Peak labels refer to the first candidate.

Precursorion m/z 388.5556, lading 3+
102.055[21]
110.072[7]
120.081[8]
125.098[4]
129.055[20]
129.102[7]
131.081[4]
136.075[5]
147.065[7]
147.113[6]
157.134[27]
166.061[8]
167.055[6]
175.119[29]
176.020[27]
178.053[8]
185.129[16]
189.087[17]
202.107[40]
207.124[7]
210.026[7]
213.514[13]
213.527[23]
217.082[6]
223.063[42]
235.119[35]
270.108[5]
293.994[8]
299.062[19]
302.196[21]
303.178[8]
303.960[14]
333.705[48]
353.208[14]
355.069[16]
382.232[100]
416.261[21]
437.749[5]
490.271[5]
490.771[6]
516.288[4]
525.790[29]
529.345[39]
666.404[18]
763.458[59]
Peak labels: y6 2+ at 382.232, y6 at 763.458, y5 2+ at 333.705, y4 at 529.345, internal PH at 235.119, y9 2+ at 525.790, y1 at 175.119, a2 at 157.134, imm(E) at 102.055, y3 at 416.261, y5 at 666.404, internal SE-CO at 189.087, b2 at 185.129, y2 at 303.178, imm(H) at 110.072, internal PH-CO at 207.124, y8 2+ isotope at 490.771, internal SE at 217.082, y7-H2O 2+ at 437.749, y8 2+ at 490.271
Possible identities:
  IASEPHILQR (confident)
Mass error: -0.8 ppm
Intensity explained: 60%
Source protein: Acid sphingomyelinase-like phosphodiesterase 3b (Smpdl3b, P58242)
Observed mass: 1162.645 Da

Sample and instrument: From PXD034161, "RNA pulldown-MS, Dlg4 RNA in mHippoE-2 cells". Source organism: Mus musculus. Enzyme: trypsin. Run on Q Exactive HF.